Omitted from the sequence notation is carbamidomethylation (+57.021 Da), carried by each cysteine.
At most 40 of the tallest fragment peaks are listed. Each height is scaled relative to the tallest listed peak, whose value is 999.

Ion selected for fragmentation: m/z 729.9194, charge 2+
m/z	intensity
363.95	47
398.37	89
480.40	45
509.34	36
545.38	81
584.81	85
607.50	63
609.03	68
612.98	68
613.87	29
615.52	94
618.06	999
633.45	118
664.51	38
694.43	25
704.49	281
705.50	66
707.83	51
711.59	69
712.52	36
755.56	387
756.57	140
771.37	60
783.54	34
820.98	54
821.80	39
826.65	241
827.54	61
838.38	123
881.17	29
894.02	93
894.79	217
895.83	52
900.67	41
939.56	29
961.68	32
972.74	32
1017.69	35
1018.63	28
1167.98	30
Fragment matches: 545.38 (y5); 615.52 (b6-H2O); 618.06 (y12 2+); 633.45 (b6); 704.49 (b7); 705.50 (b7 isotope); 755.56 (y7); 756.57 (y7 isotope); 783.54 (b8-H2O); 826.65 (y8); 827.54 (y8 isotope); 939.56 (y9)
Match: [Gln->pyro-Glu]-QIPPTLAPIGALER - 90%
Mods: cyclisation to pyroglutamate on the N-terminus; Monoisotopic mass: 1457.8242 Da; Mass error: +0.0 ppm; Intensity explained: 61%; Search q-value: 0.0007; Order not fixed by the main ion series: Q1-I2, P3-T5, P8-I9, G10-R14

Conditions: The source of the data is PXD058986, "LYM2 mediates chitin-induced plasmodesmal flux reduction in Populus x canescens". The biological source of the sample is Populus tremula x Populus alba. The study asks whether poplar LYM2 paralogs and PcLYM2-2 splice variants are made as proteins and bind chitin. Leaf protein extracts of soil-grown grey poplar were enriched on chitin magnetic beads, and the pull-downs were separated by SDS-PAGE, digested in-gel and analysed by LC-MS/MS; there is no control group. Experimental condition: strain: INRA 717-1B4; material: leaf; extract: chitin bead affinity pull-down, SDS-PAGE gel slice in-gel tryptic digest. The proteins were cleaved with trypsin. MS used: LTQ Orbitrap Velos. Fragment m/z values are accurate only to about 0.5.